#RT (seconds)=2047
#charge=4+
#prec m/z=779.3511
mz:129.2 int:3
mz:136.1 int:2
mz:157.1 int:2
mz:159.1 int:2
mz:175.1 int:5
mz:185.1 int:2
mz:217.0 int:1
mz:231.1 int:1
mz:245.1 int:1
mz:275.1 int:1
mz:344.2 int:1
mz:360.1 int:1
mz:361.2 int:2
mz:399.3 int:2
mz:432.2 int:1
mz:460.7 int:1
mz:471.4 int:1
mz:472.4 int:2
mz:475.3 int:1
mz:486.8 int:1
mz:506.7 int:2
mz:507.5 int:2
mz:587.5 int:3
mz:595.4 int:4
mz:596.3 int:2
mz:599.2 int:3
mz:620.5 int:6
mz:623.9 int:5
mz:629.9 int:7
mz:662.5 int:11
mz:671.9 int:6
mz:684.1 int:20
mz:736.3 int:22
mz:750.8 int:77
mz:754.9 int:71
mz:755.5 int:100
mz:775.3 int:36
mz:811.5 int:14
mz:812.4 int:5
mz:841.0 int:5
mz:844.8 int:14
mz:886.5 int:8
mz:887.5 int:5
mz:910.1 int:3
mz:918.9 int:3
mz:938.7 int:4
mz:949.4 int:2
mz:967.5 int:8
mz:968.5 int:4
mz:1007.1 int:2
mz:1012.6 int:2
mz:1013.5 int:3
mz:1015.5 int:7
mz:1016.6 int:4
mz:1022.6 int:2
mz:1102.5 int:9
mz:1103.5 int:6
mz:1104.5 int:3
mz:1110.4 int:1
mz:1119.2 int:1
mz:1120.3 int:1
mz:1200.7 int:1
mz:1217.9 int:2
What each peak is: -
Sequence: unidentified
Precursor neutral mass: 3113.375 Da

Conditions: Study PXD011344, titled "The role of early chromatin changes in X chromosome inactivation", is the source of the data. Organism of origin: Mus musculus. Nuclear extracts, anti-FLAG M2 magnetic bead IP, on-bead trypsin/LysC digestion, C18 StageTip desalting; nano-LC on 50 cm C18 column, 100 min gradient, Orbitrap Fusion with HCD fragmentation and ion trap MS2; label-free quantification. Sample conditions: strain: TX1072 female embryonic stem cell line or derived clone; material: embryonic stem cell nuclear extract; extract: anti-FLAG immunoprecipitation, on-bead digest. Protease for the digest: trypsin. Setup: Orbitrap Fusion, HCD. Low-resolution MS/MS; allow 0.5 m/z on fragment masses.